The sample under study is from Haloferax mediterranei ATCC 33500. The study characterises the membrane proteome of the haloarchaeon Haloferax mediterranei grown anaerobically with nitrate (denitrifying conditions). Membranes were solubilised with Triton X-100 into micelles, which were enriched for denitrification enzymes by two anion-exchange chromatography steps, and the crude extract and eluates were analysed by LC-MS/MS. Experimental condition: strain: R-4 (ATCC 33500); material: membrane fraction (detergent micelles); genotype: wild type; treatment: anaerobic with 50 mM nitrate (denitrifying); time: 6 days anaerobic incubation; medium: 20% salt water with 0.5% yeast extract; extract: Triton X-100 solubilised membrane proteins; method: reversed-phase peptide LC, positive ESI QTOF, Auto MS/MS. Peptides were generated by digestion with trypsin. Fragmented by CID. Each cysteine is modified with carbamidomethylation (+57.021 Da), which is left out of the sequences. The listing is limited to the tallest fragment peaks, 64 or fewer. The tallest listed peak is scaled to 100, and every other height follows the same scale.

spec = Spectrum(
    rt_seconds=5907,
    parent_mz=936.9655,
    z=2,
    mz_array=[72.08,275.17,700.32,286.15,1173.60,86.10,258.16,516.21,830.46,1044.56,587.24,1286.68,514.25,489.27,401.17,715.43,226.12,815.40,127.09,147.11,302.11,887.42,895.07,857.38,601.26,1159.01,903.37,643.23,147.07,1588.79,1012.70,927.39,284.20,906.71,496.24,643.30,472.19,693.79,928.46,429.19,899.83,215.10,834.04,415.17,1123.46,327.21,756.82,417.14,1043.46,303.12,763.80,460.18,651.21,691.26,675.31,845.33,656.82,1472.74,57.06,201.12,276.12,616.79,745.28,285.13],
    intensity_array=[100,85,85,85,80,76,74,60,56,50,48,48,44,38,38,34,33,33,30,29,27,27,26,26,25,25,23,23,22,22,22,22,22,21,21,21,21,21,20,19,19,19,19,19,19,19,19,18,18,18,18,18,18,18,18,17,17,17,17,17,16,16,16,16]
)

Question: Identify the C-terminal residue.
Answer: That is lysine (K).

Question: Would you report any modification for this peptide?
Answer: Negative.

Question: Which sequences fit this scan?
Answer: VWDDALEDVDLLDVGAK
Confidence: 0.99

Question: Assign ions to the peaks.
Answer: 72.08 (imm. V); 86.10 (imm. L/I); 147.11 (y1); 201.12 (y2-NH3); 215.10 (internal DV); 258.16 (a2); 275.17 (y3); 286.15 (b2); 302.11 (internal WD); 417.14 (internal WDD); 489.27 (y5); 516.21 (b4); 587.24 (b5); 700.32 (b6); 715.43 (y7); 830.46 (y8); 887.42 (y16 2+); 928.46 (parent-NH3 2+); 1043.46 (b9); 1044.56 (y10); 1173.60 (y11); 1286.68 (y12); 1472.74 (y14)